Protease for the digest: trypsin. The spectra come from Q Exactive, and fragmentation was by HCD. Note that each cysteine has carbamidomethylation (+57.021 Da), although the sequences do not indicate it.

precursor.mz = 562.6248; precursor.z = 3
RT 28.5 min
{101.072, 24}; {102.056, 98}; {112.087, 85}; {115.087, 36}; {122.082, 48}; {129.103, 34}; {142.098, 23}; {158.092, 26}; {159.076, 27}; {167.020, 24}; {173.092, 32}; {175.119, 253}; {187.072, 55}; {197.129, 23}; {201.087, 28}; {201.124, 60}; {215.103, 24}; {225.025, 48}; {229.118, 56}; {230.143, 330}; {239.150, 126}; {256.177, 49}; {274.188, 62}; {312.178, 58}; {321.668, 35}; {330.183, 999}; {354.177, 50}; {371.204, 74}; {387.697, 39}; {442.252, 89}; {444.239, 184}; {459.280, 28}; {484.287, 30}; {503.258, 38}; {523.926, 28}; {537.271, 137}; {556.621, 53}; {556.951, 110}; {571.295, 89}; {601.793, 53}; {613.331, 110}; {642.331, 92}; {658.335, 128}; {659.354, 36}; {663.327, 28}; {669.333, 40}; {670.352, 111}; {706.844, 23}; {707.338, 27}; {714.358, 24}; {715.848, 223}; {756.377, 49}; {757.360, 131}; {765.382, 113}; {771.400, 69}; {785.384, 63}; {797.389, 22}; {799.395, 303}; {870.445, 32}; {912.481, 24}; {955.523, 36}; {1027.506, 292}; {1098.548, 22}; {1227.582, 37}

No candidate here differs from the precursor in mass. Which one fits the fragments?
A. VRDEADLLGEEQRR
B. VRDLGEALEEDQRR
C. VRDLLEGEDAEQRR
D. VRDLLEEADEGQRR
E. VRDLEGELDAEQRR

Select E (VRDLEGELDAEQRR). Matching the b and y ions to the spectrum gives 14 for A, 12 for B, 17 for C, 11 for D and 22 for E.

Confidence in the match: high
Peak annotations: 101.072 -> Q immonium | 102.056 -> E immonium | 112.087 -> R-NH3 immonium | 158.092 -> y(1)-NH3 | 159.076 -> int. EG-CO | 173.092 -> int. AE-CO | 175.119 -> y(1) | 187.072 -> int. EG | 201.087 -> int. AE | 201.124 -> int. DL-CO | 229.118 -> int. DL | 230.143 -> y(3)^2+ | 239.150 -> b(2)-NH3 | 256.177 -> b(2) | 321.668 -> y(5)-NH3^2+ | 330.183 -> y(5)^2+ | 354.177 -> b(3)-NH3 | 371.204 -> b(3) | 387.697 -> y(6)^2+ | 442.252 -> y(3)-NH3 | 444.239 -> y(7)^2+ | 459.280 -> y(3) | 484.287 -> b(4) | 537.271 -> y(9)^2+ | 556.621 -> prec-H2O^3+ | 556.951 -> prec-NH3^3+ | 571.295 -> y(4)-NH3 | 601.793 -> y(10)^2+ | 613.331 -> b(5) | 642.331 -> y(5)-NH3 | 658.335 -> y(11)^2+ | 659.354 -> y(5) | 670.352 -> b(6) | 706.844 -> y(12)-H2O^2+ | 707.338 -> y(12)-NH3^2+ | 715.848 -> y(12)^2+ | 756.377 -> b(13)^2+ | 757.360 -> y(6)-NH3 | 771.400 -> a(7) | 785.384 -> y(13)-NH3^2+ | 799.395 -> b(7) | 870.445 -> y(7)-NH3 | 912.481 -> b(8) | 1027.506 -> b(9) | 1098.548 -> b(10) | 1227.582 -> b(11)